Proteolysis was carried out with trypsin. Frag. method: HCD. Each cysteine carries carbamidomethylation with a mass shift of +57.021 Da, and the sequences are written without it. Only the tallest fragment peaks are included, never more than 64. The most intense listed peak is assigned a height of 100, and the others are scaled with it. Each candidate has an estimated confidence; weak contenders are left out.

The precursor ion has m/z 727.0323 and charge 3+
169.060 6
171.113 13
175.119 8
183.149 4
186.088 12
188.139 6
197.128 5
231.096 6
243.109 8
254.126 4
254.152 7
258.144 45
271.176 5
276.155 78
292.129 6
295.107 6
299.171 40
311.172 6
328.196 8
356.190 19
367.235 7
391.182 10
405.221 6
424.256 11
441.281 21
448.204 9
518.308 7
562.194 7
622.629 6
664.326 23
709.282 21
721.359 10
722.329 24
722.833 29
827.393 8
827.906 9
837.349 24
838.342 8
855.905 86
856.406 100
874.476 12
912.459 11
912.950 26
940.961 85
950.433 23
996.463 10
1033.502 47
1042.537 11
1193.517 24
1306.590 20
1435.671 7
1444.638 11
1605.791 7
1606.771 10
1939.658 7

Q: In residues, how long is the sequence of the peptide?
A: Its length is 20 residues.

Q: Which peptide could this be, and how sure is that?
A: LGQGIGPIHLNEIQCTGN(deam)EK (prob. 99%)

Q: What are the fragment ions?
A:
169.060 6 none
171.113 13 b2
175.119 8 none
183.149 4 none
186.088 12 GQ internal
188.139 6 none
197.128 5 none
231.096 6 none
243.109 8 GQG internal
254.126 4 none
254.152 7 none
258.144 45 y2-18
271.176 5 a3
276.155 78 y2
292.129 6 none
295.107 6 none
299.171 40 b3
311.172 6 none
328.196 8 a4
356.190 19 b4
367.235 7 none
391.182 10 y3
405.221 6 GPIH internal
424.256 11 none
441.281 21 none
448.204 9 y4
518.308 7 none
562.194 7 none
622.629 6 none
664.326 23 none
709.282 21 y6
721.359 10 parent-17(3+)
722.329 24 y12(2+)
722.833 29 y12(2+) isotope
827.393 8 y14(2+)
827.906 9 none
837.349 24 none
838.342 8 none
855.905 86 y15(2+)
856.406 100 y15(2+) isotope
874.476 12 none
912.459 11 y16(2+)
912.950 26 none
940.961 85 y17(2+)
950.433 23 y8
996.463 10 none
1033.502 47 y19(2+)
1042.537 11 none
1193.517 24 y10
1306.590 20 y11
1435.671 7 none
1444.638 11 none
1605.791 7 none
1606.771 10 none
1939.658 7 none

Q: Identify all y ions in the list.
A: y2, y3, y4, y6, y8, y10, y11, y12, y14, y15, y16, y17 and y19.